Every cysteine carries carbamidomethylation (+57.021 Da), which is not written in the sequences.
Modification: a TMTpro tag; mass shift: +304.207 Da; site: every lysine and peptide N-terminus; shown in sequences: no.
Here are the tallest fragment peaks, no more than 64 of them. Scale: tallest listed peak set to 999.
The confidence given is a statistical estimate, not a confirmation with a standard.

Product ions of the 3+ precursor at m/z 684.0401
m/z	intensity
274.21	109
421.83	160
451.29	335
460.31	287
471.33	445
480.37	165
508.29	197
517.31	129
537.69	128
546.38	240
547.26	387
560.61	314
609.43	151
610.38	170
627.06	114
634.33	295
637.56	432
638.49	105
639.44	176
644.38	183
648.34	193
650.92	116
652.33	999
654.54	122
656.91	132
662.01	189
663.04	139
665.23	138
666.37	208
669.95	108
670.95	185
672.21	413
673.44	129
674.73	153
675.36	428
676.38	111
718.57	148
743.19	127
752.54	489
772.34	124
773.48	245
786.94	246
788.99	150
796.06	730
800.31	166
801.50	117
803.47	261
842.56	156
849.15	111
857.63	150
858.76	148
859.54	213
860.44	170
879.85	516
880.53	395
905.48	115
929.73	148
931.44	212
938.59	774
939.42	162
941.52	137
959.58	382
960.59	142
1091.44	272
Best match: ILLESVCQQQSWVR
How sure: near certain, 99%
Modifications: only the fixed ones; Share of listed intensity explained: 43%; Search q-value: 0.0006; Organism: Homo sapiens
Explained peaks:
274.21 y2
460.31 y3
546.38 y8^2
547.26 y4
560.61 b7^2
639.44 y10^2
644.38 b3
675.36 y5
676.38 y5 13C
752.54 b10^2
773.48 b4
786.94 b11-H2O^2
796.06 b11^2
803.47 y6
879.85 b12-H2O^2
931.44 y7
938.59 b13^2
959.58 b6
960.59 b6 13C
1091.44 y8

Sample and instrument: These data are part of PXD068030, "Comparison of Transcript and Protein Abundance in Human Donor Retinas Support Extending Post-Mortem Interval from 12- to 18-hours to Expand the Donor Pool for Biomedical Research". The sample was sourced from Homo sapiens. The protease here was trypsin. Instrument: Orbitrap Eclipse, CID. Fragment m/z values are accurate only to about 0.5.